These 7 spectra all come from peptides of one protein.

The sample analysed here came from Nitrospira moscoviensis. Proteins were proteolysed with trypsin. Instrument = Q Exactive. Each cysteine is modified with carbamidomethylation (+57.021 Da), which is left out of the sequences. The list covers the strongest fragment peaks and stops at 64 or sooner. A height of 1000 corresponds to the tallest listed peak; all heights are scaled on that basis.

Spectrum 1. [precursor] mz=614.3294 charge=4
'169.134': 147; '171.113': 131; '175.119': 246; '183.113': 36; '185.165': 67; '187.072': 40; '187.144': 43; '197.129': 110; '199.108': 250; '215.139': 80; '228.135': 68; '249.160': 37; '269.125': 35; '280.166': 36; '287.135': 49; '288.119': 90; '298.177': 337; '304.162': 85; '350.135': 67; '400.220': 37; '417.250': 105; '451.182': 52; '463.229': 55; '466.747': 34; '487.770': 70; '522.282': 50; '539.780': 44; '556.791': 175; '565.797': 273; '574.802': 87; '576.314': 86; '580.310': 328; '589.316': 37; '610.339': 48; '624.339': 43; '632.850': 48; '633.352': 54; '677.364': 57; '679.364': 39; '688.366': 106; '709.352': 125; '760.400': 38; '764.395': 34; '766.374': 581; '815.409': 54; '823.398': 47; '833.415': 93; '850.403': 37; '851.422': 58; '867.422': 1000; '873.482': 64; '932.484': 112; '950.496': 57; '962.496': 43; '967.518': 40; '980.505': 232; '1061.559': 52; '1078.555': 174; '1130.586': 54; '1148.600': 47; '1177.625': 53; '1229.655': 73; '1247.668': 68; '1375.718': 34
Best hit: TPVPVEHLTSSVQVITGEYIER
Confidence in the match: 99%
Alternatives: none found
Peak labels: 867.422 = y7, 766.374 = y6, 298.177 = b3, 580.310 = y4, 565.797 = b11-H2O²⁺, 199.108 = b2, 175.119 = y1, 980.505 = y8, 169.134 = internal PV-CO, 171.113 = a2, 709.352 = y5, 197.129 = internal PV, 688.366 = b13²⁺, 417.250 = y3, 288.119 = internal TGE, 574.802 = b11²⁺, 576.314 = internal PVEHL, 304.162 = y2, 215.139 = internal LT, 1229.655 = b12-H2O, 487.770 = b9²⁺, 228.135 = internal VQ, 1247.668 = b12, 350.135 = internal GEY, 873.482 = b8, 677.364 = internal PVEHLT, 463.229 = internal PVEH, 1130.586 = b11-H2O, 451.182 = internal TGEY, 1061.559 = b10, 522.282 = b10-H2O²⁺, 287.135 = y2-NH3, 1148.600 = b11, 624.339 = b12²⁺, 187.144 = internal LT-CO, 962.496 = y8-H2O, 187.072 = internal GE, 679.364 = b13-H2O²⁺, 760.400 = b7, 850.403 = y7-NH3, 400.220 = y3-NH3, 280.166 = b3-H2O, 1375.718 = b13

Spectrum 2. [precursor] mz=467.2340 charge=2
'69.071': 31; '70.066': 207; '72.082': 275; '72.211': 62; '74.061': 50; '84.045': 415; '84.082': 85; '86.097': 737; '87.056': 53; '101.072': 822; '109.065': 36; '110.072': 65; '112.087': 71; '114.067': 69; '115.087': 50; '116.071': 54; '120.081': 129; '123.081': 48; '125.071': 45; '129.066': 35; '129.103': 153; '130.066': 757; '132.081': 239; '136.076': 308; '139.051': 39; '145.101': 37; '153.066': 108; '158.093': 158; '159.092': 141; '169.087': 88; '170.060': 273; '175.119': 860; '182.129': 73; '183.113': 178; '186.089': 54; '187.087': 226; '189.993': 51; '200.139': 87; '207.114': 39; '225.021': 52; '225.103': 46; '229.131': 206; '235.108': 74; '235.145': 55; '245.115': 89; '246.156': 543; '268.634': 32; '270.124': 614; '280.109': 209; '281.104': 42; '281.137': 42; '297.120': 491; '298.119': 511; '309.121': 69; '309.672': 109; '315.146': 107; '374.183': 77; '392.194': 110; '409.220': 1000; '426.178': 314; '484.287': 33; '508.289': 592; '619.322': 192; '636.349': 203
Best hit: (-17.03)-QWQVYAR
Confidence in the match: 99%
Alternatives: none found
Peak labels: 409.220 = y3, 175.119 = y1, 101.072 = immonium Q, 270.124 = a2, 508.289 = y4, 246.156 = y2, 298.119 = b2, 84.045 = a1, 426.178 = b3, 136.076 = immonium Y, 72.082 = immonium V, 280.109 = b2-H2O, 229.131 = y2-NH3, 636.349 = y5, 619.322 = y5-NH3, 158.093 = y1-NH3, 159.092 = immonium W, 392.194 = y3-NH3, 315.146 = internal WQ, 235.108 = internal YA, 112.087 = immonium R-NH3, 207.114 = internal YA-CO

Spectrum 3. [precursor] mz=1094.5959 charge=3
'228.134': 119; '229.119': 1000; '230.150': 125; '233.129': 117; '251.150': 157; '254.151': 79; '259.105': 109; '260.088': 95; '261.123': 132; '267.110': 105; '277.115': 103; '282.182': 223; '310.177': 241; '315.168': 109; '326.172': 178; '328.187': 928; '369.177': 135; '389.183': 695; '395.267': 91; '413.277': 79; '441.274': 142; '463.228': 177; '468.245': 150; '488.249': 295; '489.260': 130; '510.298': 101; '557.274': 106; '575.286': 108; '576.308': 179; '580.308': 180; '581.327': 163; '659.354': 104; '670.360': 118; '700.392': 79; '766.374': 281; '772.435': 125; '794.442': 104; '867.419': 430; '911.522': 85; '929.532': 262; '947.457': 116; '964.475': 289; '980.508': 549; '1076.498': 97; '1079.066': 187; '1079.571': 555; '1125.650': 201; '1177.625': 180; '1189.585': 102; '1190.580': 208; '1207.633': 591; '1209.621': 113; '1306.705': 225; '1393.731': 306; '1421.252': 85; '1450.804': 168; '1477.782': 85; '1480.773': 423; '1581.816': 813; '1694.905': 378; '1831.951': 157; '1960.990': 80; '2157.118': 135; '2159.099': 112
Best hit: EVVISATKTPVPVEHLTSSVQVITGEYIER
Confidence in the match: 99%
Alternatives: none found
Peak labels: 229.119 = b2, 328.187 = b3, 1581.816 = y14, 1207.633 = y10, 1079.571 = y9, 980.508 = y8, 867.419 = y7, 1480.773 = y13, 1694.905 = y15, 1393.731 = y12, 766.374 = y6, 929.532 = b9, 310.177 = b3-H2O, 1306.705 = y11, 1125.650 = b11, 1079.066 = y19²⁺, 580.308 = y4, 326.172 = internal PVE, 463.228 = internal PVEH, 1450.804 = b14, 581.327 = b6-H2O, 1831.951 = y16, 251.150 = internal HL, 441.274 = b4, 2157.118 = y19, 230.150 = internal TK, 228.134 = internal VQ, 315.168 = internal SVQ, 267.110 = internal EH, 659.354 = internal PVPVEH, 794.442 = b15²⁺, 510.298 = b5-H2O, 911.522 = b9-H2O, 1477.782 = y27²⁺, 1421.252 = y26²⁺, 1960.990 = y17, 413.277 = a4, 700.392 = b7

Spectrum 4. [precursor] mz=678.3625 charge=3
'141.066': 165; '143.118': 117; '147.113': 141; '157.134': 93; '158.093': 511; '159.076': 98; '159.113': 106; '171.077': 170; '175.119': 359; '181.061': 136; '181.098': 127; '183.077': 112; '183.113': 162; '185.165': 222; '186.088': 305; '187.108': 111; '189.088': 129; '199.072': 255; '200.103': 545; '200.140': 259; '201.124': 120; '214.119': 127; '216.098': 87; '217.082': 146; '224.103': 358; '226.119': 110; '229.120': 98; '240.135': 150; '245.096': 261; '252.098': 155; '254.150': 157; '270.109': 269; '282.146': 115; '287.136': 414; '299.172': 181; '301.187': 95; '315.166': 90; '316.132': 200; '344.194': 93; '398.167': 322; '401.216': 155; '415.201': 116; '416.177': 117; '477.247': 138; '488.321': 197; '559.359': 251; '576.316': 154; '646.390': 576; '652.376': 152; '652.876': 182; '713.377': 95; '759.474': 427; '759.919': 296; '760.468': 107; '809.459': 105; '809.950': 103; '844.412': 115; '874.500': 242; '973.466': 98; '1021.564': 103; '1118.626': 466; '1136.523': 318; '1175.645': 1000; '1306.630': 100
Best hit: ESAQVSGAKGPFDLSASLLR
Confidence in the match: 99%
Alternatives: none found
Peak labels: 1175.645 = y11, 646.390 = y6, 200.103 = internal AQ, 158.093 = y1-NH3, 1118.626 = y10, 759.474 = y7, 287.136 = internal SAQ, 175.119 = y1, 398.167 = b4-H2O, 759.919 = y15²⁺, 270.109 = b3-H2O, 200.140 = internal AK, 199.072 = b2-H2O, 559.359 = y5, 874.500 = y8, 488.321 = y4, 652.876 = y12²⁺ isotope, 299.172 = internal AQV, 141.066 = internal SA-H2O, 183.113 = internal LS-H2O, 652.376 = y12²⁺, 217.082 = b2, 189.088 = a2, 201.124 = internal LS, 416.177 = b4, 187.108 = internal VS, 159.113 = internal VS-CO, 809.459 = y16²⁺, 1021.564 = y9, 229.120 = internal DL, 159.076 = internal SA, 344.194 = internal SGAK, 315.166 = internal QVS, 216.098 = internal SGA

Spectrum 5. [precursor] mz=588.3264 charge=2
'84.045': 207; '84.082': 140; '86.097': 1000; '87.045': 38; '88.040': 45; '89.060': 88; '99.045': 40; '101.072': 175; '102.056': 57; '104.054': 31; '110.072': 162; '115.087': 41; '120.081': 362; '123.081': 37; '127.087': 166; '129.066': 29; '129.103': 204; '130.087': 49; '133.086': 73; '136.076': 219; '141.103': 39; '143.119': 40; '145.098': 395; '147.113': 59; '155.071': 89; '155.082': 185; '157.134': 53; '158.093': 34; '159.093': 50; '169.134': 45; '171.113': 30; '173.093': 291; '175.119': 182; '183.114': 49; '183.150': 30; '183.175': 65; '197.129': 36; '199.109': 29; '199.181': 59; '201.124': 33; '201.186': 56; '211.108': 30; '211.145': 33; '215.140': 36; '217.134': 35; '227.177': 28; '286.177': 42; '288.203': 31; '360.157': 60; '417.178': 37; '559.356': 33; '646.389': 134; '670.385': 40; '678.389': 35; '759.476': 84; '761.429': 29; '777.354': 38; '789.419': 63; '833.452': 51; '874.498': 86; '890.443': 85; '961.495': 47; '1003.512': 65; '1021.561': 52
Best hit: GPFDLSASLLR
Confidence in the match: 99%
Alternatives: none found
Peak labels: 86.097 = immonium L/I, 120.081 = immonium F, 155.082 = b2, 175.119 = y1, 127.087 = a2, 646.389 = y6, 874.498 = y8, 759.476 = y7, 360.157 = internal PFD, 1021.561 = y9, 88.040 = immonium D, 417.178 = b4, 158.093 = y1-NH3, 559.356 = y5, 288.203 = y2

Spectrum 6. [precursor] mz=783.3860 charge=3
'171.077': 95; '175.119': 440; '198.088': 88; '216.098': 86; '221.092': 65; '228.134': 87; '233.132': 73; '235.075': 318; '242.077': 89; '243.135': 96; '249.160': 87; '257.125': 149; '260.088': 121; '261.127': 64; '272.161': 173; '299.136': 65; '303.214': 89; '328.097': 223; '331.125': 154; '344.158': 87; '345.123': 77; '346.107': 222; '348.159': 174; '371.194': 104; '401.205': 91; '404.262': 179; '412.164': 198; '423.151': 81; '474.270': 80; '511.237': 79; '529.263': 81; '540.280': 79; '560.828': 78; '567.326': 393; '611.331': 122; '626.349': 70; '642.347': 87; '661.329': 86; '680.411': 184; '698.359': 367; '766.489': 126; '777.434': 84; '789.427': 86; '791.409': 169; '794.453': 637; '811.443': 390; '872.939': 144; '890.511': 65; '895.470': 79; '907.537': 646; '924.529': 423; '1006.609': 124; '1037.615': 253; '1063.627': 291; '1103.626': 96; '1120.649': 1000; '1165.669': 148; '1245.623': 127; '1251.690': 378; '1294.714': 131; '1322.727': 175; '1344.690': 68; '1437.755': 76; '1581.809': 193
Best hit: GAQSM(+15.99)LYGSDAMGGVINIYTKR
Confidence in the match: 99%
Alternatives: none found
Peak labels: 1120.649 = y10, 907.537 = y7, 794.453 = y6, 175.119 = y1, 567.326 = y4, 1251.690 = y11, 235.075 = internal SM(+15.99), 1063.627 = y9, 1581.809 = y15, 680.411 = y5, 404.262 = y3, 1322.727 = y12, 348.159 = internal SM(+15.99)L, 791.409 = y15²⁺, 331.125 = internal GSDA, 257.125 = b3, 872.939 = y16²⁺, 1006.609 = y8, 260.088 = internal GSD, 1103.626 = y10-NH3, 303.214 = y2, 242.077 = internal GSD-H2O, 198.088 = internal QS-H2O, 344.158 = b4, 228.134 = internal IN, 216.098 = internal QS, 777.434 = y6-NH3, 423.151 = internal YGSD, 540.280 = b6-CH4SO, 560.828 = y10²⁺, 1437.755 = y13, 233.132 = internal M(+15.99)L-CO, 626.349 = y11²⁺, 221.092 = internal YG, 890.511 = y7-NH3, 261.127 = internal M(+15.99)L

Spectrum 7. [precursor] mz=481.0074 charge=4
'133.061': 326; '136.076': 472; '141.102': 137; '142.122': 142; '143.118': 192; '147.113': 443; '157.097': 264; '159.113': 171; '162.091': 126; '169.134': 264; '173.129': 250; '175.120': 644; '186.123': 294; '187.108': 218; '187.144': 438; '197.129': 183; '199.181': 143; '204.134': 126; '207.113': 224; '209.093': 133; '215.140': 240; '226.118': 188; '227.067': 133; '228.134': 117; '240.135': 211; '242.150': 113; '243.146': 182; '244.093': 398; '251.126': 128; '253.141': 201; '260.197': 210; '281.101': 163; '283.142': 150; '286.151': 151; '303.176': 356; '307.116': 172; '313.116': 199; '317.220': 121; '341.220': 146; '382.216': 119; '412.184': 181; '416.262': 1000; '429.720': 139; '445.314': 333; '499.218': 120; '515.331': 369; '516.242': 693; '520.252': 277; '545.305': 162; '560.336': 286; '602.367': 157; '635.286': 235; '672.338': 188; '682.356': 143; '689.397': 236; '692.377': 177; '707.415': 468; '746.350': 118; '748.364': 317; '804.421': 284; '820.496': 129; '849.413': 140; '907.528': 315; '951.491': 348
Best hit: NKSADVGVDQSLFDGKLK
Confidence in the match: 99%
Alternatives: none found
Peak labels: 516.242 = b5, 707.415 = y6, 147.113 = y1, 303.176 = y8³⁺, 445.314 = y4, 907.528 = y8, 560.336 = y5, 689.397 = y6-H2O, 260.197 = y2, 672.338 = b7, 226.118 = b2-NH3, 243.146 = b2, 820.496 = y7, 499.218 = b5-NH3
Probable co-eluting peptide: FSEKFDSSVLQR (3+), giving 175.120 = y1, 416.262 = y3, 515.331 = y4, 602.367 = y5, 804.421 = y7, 951.491 = y8

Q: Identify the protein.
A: Putative Vitamin B12 transporter BtuB (NITMOv2_1830, A0A0K2GBC1).

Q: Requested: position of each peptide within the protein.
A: EVVISATKTPVPVEHLTSSVQVITGEYIER (43-72), TPVPVEHLTSSVQVITGEYIER (51-72), GAQSMLYGSDAMGGVINIYTKR (147-168), ESAQVSGAKGPFDLSASLLR (189-208), GPFDLSASLLR (198-208), NKSADVGVDQSLFDGKLK (479-496), QWQVYAR (638-644).

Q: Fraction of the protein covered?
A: 14% coverage, from 97 of 674 residues.